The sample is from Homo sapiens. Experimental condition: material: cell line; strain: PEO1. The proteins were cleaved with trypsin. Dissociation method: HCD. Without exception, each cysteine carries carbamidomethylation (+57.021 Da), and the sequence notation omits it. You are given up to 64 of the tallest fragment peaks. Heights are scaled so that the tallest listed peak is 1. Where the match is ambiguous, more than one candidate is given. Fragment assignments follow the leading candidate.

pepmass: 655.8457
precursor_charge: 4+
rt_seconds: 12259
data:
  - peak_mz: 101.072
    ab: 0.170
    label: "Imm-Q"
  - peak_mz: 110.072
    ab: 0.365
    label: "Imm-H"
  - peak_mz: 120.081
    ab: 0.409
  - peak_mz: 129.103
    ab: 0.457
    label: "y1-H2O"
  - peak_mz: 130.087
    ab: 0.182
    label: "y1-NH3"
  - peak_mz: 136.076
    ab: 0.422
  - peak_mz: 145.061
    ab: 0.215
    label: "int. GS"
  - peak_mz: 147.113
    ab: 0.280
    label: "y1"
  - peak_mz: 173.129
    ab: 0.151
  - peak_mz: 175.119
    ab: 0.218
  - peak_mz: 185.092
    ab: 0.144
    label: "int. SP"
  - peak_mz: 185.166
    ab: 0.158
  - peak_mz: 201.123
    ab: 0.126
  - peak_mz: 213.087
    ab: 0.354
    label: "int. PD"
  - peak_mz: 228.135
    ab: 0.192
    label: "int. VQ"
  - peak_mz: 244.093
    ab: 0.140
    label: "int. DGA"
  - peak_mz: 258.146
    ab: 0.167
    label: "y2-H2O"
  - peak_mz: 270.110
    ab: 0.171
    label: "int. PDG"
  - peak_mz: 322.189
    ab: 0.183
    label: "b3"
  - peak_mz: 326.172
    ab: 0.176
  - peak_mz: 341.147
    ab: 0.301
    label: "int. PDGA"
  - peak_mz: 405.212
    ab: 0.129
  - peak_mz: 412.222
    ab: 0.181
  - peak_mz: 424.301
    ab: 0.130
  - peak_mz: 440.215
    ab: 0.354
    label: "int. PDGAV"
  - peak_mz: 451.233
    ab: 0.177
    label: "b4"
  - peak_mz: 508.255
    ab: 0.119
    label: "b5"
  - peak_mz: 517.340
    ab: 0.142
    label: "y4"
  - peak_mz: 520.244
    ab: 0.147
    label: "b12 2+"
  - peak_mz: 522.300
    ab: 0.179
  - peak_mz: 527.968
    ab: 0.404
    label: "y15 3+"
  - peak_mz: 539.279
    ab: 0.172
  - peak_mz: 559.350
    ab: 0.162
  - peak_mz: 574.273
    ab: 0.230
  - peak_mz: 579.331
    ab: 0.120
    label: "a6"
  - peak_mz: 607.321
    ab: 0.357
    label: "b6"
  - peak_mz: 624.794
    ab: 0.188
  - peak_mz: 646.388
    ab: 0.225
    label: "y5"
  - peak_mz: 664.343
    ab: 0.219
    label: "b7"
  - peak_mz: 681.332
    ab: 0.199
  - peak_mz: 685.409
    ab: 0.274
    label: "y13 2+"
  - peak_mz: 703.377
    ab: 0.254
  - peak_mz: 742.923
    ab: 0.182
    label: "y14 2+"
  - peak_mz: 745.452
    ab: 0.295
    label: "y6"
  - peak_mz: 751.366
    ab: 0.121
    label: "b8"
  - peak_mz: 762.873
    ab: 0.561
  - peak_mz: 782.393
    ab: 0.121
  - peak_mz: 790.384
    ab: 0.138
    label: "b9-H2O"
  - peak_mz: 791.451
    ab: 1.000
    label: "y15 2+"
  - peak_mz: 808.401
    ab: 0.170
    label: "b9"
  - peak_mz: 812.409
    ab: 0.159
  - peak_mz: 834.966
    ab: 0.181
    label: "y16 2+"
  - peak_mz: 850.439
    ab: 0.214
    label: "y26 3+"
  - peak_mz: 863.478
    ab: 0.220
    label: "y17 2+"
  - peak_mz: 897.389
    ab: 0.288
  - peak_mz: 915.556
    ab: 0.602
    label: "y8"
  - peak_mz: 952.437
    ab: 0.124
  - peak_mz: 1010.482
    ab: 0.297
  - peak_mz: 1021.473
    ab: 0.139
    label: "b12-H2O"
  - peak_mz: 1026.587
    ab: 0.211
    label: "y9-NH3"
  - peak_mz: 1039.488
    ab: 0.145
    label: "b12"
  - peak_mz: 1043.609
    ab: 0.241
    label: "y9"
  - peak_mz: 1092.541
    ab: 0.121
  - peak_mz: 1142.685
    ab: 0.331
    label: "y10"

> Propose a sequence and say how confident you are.
ALHEGVGSGSGSPDGAVVQGLVEKLEK - 99%

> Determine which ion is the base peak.
The ion y15 2+ accounts for m/z 791.451: the last 15 residues (PDGAVVQGLVEKLEK), charge 2+.

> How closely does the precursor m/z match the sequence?
The error is +1.3 ppm relative to the theoretical m/z of 655.8449.

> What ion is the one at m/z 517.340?
m/z 517.340 = y4; the last 4 residues (KLEK), charge 1+.

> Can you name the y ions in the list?
y1, y4, y5, y6, y8, y9, y10, y13, y14, y15, y16, y17 and y26.